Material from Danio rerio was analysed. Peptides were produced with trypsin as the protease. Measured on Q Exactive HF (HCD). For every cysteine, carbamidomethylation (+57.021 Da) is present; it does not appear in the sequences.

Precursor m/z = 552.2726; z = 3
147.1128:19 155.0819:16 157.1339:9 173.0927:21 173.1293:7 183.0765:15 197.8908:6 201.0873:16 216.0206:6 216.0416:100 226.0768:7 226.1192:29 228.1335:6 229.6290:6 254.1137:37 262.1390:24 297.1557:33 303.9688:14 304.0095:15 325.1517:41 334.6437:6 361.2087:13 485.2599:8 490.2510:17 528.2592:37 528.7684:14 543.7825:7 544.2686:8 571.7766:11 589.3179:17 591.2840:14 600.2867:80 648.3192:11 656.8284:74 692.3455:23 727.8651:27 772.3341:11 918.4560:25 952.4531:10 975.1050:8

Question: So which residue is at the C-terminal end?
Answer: Residue: lysine (K).

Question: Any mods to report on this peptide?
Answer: No, nothing to report.

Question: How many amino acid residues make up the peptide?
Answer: 17 amino acid residues.

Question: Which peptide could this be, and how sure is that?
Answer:
1. EAAALGSHGNSAVEVDK: confident, 99%

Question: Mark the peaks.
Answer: 600.2867 (y12++); 656.8284 (y13++); 325.1517 (b4-H2O); 254.1137 (b3-H2O); 528.2592 (y10++); 727.8651 (y15++); 918.4560 (y9); 262.1390 (y2); 692.3455 (y14++); 173.0927 (a2); 147.1128 (y1); 490.2510 (y4); 589.3179 (y5); 201.0873 (b2); 183.0765 (b2-H2O); 591.2840 (y12-H2O++); 361.2087 (y3); 571.7766 (y11++); 648.3192 (y13-NH3++)

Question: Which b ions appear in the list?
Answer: b2.

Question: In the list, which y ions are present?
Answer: y1, y2, y3, y4, y5, y9, y10, y11, y12, y13, y14 and y15.

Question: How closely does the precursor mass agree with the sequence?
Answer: Taking 552.2726 as the calculated m/z, the error equals +0.1 ppm.